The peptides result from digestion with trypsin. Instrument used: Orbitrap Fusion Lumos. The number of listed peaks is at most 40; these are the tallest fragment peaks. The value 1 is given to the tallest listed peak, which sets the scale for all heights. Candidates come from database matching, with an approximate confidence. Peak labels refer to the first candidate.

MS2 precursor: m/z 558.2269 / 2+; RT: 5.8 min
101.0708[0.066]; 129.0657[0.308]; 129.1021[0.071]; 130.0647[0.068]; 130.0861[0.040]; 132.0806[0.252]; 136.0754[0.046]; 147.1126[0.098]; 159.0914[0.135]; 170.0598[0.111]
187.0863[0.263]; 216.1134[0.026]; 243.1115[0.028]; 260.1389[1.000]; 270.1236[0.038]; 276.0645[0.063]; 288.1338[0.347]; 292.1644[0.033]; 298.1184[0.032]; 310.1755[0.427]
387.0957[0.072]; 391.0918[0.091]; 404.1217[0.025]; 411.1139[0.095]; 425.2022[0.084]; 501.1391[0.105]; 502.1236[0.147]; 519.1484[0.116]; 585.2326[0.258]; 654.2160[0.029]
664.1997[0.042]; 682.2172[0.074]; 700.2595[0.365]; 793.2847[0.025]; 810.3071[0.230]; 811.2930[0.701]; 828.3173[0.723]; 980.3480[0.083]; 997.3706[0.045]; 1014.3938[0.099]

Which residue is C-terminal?
Lysine (K).

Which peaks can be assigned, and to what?
101.0708  imm(Q)
129.1021  y1-18
130.0861  y1-17
136.0754  imm(Y)
147.1126  y1
159.0914  imm(W)
260.1389  a2
270.1236  b2-18
276.0645  int DC[Carbamidomethyl]
288.1338  b2
292.1644  y2-18
310.1755  y2
391.0918  int DC[Carbamidomethyl]D
404.1217  int QDC[Carbamidomethyl]
425.2022  y3
519.1484  int QDC[Carbamidomethyl]D
585.2326  y4
700.2595  y5
810.3071  y6-18
811.2930  y6-17
828.3173  y6
997.3706  y7-17
1014.3938  y7

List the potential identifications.
TWQDC[Carbamidomethyl]DYK
Assignment confidence: very strong, 99%

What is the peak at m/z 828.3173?
Ion: y6. m/z: 828.3173. Corresponds to the last 6 residues (QDCDYK), charge 1+.

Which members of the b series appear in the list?
b2.